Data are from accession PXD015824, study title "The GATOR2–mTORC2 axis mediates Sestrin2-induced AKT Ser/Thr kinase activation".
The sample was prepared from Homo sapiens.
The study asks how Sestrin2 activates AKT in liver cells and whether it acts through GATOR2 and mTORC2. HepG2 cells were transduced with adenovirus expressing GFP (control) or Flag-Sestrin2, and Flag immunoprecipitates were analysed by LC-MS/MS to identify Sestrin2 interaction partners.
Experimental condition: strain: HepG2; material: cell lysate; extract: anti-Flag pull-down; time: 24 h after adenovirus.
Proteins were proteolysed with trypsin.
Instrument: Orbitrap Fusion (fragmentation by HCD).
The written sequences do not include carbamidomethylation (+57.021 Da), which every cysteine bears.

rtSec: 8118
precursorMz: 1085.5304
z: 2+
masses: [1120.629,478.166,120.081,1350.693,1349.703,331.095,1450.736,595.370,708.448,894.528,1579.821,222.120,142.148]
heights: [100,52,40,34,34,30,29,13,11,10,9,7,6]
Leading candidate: MAEFLQTGGDPEWLLGLHR
How sure: good, 90%
Also possible: n/a
Modifications: none | Molecular formula: C98H148N26O28S | Calculated monoisotopic mass: 2169.0677 Da | Mass error: -9.9 ppm | Explained intensity: 63% | Bond coverage: 6 of 18 | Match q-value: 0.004 | Source protein: Sestrin-2 (SESN2, P58004) | Location: 133-151 | Neutral mass: 2169.046 Da | Termini: one end was not made by the enzyme | Order not fixed by the main ion series: M1-Q6, G8-D10, P11-E12, L15-R19
Labelled peaks:
- 120.081: Imm-F
- 595.370: y5
- 708.448: y6
- 894.528: y7
- 1120.629: y9
- 1349.703: y12
- 1450.736: y13